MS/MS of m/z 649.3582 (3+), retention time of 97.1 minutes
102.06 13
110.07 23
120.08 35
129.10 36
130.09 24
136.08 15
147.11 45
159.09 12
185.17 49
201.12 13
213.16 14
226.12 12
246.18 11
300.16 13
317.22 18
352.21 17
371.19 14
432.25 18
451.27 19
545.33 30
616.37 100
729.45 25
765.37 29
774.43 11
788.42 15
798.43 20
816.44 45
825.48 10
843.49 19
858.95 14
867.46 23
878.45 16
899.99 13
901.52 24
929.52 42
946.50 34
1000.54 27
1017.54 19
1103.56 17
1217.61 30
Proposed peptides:
* VISRWSSLACNIALDAVK | 99%
Modifications: none | Monoisotopic mass: 1945.0455 Da | Mass error: +3.7 ppm | Cleavages seen: 12 of 17 | Protein's organism: Mus musculus | Measured neutral mass: 1945.053 Da | Order not fixed by the main ion series: V1-I2, S3-S7
Fragment ions:
102.06 13 ?
110.07 23 ?
120.08 35 ?
129.10 36 y1-H2O
130.09 24 y1-NH3
136.08 15 ?
147.11 45 y1
159.09 12 imm W
185.17 49 a2
201.12 13 int(IS)
213.16 14 b2
226.12 12 ?
246.18 11 y2
300.16 13 int(ALD)
317.22 18 y3
352.21 17 ?
371.19 14 int(ALDA)
432.25 18 y4
451.27 19 ?
545.33 30 y5
616.37 100 y6
729.45 25 y7
765.37 29 ?
774.43 11 ?
788.42 15 ?
798.43 20 b7-H2O
816.44 45 b7
825.48 10 y8-H2O
843.49 19 y8
858.95 14 y16-NH3 2+
867.46 23 y16 2+
878.45 16 ?
899.99 13 ?
901.52 24 ?
929.52 42 b8
946.50 34 y9
1000.54 27 ?
1017.54 19 y10
1103.56 17 b10
1217.61 30 b11

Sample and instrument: Sampled organism(s): Mus musculus. Recorded for this sample: strain: C57BL/10J; extract: SDS lysate, MED FASP LysC and trypsin digest. Enzymatic digestion was performed using trypsin. How were the spectra acquired? On Q Exactive HF, using HCD.